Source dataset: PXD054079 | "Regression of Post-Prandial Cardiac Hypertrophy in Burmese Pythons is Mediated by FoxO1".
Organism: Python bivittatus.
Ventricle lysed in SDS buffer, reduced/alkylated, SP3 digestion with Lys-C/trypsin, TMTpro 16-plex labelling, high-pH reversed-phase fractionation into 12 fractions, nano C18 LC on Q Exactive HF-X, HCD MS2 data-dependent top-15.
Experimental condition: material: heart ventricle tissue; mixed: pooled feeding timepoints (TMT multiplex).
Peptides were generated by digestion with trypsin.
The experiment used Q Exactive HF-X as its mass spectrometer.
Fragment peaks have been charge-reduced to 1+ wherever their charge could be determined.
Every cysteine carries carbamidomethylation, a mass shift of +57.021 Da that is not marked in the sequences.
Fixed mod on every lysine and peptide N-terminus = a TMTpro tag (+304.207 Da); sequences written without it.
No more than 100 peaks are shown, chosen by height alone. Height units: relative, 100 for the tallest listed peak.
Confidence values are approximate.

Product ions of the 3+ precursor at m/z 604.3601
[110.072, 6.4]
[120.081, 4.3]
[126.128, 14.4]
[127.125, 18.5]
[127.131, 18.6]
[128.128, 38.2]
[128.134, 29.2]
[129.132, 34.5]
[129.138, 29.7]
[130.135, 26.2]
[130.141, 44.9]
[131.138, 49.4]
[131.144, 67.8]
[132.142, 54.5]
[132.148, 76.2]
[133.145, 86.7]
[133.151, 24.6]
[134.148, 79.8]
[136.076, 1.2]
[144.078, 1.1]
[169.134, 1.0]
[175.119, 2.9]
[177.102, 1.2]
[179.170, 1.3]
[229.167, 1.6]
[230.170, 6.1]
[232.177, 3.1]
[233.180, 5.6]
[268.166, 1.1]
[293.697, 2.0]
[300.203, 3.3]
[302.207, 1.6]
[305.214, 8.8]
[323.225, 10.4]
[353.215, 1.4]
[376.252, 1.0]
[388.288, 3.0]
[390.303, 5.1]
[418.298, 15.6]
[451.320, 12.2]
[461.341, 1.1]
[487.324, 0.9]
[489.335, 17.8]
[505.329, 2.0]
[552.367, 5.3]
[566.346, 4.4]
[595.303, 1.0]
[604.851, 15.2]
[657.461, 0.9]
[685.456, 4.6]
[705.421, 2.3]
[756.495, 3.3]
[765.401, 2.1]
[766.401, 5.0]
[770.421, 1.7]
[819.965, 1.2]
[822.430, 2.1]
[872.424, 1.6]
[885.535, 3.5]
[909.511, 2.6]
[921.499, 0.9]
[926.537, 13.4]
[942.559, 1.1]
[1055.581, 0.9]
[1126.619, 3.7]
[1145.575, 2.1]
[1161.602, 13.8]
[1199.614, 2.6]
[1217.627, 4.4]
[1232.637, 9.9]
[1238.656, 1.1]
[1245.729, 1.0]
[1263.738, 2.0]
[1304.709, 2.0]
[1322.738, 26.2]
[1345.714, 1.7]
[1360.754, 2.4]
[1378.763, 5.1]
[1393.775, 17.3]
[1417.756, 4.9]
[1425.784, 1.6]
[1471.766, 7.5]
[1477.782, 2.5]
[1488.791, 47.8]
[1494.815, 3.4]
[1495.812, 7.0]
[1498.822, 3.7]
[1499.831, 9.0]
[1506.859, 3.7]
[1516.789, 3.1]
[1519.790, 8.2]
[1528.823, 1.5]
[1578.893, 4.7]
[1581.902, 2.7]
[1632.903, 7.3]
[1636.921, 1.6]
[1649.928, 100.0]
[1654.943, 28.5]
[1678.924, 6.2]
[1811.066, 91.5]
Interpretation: LAPVAEGFRDK
Confidence: 0.99
Chemical formula: C70[13C]14H137N17[15N]4O22 | Theoretical neutral mass: 1810.0598 Da | Explained intensity: 71% | Bonds covered: 8 of 10 | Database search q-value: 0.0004 | From protein: Apolipoprotein A-I (APOA1, A0A9F3QWE1) | Measured neutral mass: 1810.058 Da
Fragment ions: 120.081 [Imm-F] | 126.128 [reporter] | 127.125 [reporter] | 127.131 [reporter] | 128.128 [reporter] | 128.134 [reporter] | 129.132 [reporter] | 129.138 [reporter] | 130.135 [reporter] | 130.141 [reporter] | 131.138 [reporter] | 131.144 [reporter] | 132.142 [reporter] | 132.148 [reporter] | 133.145 [reporter] | 133.151 [reporter] | 134.148 [reporter] | 268.166 [internal-APV] | 305.214 [tag ion] | 353.215 [y3-NH3 2+] | 390.303 [a1] | 418.298 [b1] | 451.320 [y1] | 461.341 [a2] | 489.335 [b2] | 566.346 [y2] | 657.461 [a4] | 685.456 [b4] | 705.421 [y3-NH3] | 756.495 [b5] | 885.535 [b6] | 909.511 [y5-NH3] | 926.537 [y5] | 942.559 [b7] | 1055.581 [y6] | 1126.619 [y7] | 1245.729 [b9] | 1322.738 [y9] | 1360.754 [b10] | 1393.775 [y10] | 1811.066 [prec]